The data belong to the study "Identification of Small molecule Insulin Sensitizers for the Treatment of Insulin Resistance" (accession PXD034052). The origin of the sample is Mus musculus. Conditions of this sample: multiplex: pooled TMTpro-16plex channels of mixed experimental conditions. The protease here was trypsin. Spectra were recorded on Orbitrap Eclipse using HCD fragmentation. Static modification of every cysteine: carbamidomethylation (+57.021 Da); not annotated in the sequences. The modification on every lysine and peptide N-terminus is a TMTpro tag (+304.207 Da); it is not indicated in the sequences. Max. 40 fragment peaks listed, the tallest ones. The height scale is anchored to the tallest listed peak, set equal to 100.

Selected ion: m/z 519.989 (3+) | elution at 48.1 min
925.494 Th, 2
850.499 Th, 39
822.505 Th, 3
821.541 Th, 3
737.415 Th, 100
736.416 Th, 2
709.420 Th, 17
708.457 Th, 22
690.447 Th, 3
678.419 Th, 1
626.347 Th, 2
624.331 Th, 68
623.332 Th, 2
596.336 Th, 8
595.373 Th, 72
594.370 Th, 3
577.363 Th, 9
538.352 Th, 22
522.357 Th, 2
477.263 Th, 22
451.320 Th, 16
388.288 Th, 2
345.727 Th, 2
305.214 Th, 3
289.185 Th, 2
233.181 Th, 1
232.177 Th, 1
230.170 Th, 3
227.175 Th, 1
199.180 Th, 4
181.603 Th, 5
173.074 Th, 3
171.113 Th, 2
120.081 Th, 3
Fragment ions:
y1	451.320
y2	538.352
y3	595.373
y4	708.457
y5	821.541
b2	477.263
b3	624.331
b4	737.415
b5	850.499
y3-H2O	577.363
y3-H2O 2+	289.185
y4-H2O	690.447
y4-H2O 2+	345.727
a3	596.336
a4	709.420
a5	822.505
internal IG	171.113
internal II-CO	199.180
internal II	227.175
imm(F)	120.081
tag ion	305.214
Best candidate: GDFIIIGSK (confidence 0.99)
Modifications: only the fixed ones | Elemental formula: C60[13C]14H122N12[15N]4O19 | Matched intensity: 93% | Backbone bonds with an ion: 7 of 8 | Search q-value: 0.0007 | Organism: Mus musculus | Residues the ladder does not order: G1-D2